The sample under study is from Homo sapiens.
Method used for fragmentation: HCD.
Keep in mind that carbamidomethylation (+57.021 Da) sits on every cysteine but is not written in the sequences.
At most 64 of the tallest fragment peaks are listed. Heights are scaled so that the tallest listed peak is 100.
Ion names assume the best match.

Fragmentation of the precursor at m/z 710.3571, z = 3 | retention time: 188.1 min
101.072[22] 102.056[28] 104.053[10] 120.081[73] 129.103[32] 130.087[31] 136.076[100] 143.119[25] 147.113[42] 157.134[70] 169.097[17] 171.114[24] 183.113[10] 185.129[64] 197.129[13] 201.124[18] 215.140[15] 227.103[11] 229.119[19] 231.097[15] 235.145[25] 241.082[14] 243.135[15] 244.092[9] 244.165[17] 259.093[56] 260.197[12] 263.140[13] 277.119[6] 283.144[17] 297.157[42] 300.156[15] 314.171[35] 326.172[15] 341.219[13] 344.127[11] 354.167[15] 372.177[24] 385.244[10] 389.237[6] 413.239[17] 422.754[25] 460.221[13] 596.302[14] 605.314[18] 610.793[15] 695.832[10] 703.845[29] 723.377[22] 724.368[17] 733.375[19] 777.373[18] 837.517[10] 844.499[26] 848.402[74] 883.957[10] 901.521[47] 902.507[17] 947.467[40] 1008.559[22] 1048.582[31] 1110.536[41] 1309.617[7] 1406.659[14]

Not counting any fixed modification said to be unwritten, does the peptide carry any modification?
No reportable modification.

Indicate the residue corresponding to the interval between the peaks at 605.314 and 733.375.
The spacing comes out at 128.061. That corresponds to glutamine (Q), residue mass 128.059.

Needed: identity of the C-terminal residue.
Lysine, i.e. K.

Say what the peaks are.
- 136.076: Y immonium
- 848.402: y(7)
- 120.081: F immonium
- 157.134: a(2)
- 185.129: b(2)
- 297.157: int(PAQ)
- 147.113: y(1)
- 1110.536: y(9)
- 947.467: y(8)
- 314.171: b(3)
- 129.103: y(1)-H2O
- 130.087: y(1)-NH3
- 703.845: y(12)²⁺
- 102.056: E immonium
- 235.145: int(VY-CO)
- 101.072: Q immonium
- 723.377: b(6)
- 229.119: int(EV)
- 733.375: y(6)
- 777.373: y(13)²⁺
- 605.314: y(5)
- 201.124: int(EV-CO)
- 169.097: int(PA)
- 413.239: b(4)
- 243.135: int(LE)
- 215.140: int(LE-CO)
- 610.793: y(10)-H2O²⁺
- 263.140: int(VY)
- 460.221: int(PAQY)
- 385.244: a(4)
- 244.092: int(DQ)
- 1309.617: y(11)
- 389.237: y(3)

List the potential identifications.
- ALEVYFPAQYVDQTDLEK (confidence 98%)

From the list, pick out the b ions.
b2, b3, b4 and b6.

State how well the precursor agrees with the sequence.
Compared with the calculated m/z (710.3528), the error amounts to +6.1 ppm.